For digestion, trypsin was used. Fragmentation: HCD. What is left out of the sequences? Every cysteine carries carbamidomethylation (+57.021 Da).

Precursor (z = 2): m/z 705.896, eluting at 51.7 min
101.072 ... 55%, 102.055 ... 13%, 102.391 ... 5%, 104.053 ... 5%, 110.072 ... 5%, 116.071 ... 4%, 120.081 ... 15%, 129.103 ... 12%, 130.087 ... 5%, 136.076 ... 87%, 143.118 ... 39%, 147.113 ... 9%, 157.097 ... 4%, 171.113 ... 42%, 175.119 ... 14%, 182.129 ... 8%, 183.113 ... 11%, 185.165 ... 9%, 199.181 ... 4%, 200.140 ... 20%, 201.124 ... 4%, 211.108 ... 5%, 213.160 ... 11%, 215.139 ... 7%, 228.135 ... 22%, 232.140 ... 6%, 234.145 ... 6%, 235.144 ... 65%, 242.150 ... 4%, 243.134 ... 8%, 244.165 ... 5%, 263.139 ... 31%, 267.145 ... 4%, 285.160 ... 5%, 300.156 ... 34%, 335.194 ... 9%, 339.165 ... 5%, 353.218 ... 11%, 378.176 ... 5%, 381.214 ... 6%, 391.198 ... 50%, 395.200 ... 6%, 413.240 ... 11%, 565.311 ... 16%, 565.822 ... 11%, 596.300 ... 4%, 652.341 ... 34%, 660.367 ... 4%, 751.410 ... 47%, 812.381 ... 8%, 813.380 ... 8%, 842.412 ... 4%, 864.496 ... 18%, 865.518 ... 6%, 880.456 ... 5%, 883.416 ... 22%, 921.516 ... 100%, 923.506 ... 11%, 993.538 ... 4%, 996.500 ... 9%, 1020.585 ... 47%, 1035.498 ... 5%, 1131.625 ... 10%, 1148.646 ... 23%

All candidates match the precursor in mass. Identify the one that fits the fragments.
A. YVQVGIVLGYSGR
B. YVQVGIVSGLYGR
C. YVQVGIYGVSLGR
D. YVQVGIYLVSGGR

Candidate B, YVQVGIVSGLYGR.

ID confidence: confident
Identified fragments:
y(9)	921.516
immonium Y	136.076
a(2)	235.144
immonium Q	101.072
b(3)	391.198
y(10)	1020.585
y(7)	751.410
y(6)	652.341
b(2)	263.139
y(11)	1148.646
int VQ	228.135
int VQ-CO	200.140
y(8)	864.496
y(5)	565.311
y(1)	175.119
int VG-CO	129.103
y(11)-H2O^2+	565.822
int IV	213.160
y(11)-NH3	1131.625
int IV-CO	185.165
y(2)	232.140
y(3)	395.200
y(3)-NH3	378.176
int VG	157.097
b(6)	660.367
Probably co-isolated: GLELIASENFTSK, charge 2, m/z 704.87; its peaks: y(1) 147.113, b(2) 171.113, y(2) 234.145, b(3) 300.156, y(3) 335.194, b(4) 413.240, y(5) 596.300, y(7) 812.381, y(8) 883.416, y(9) 996.500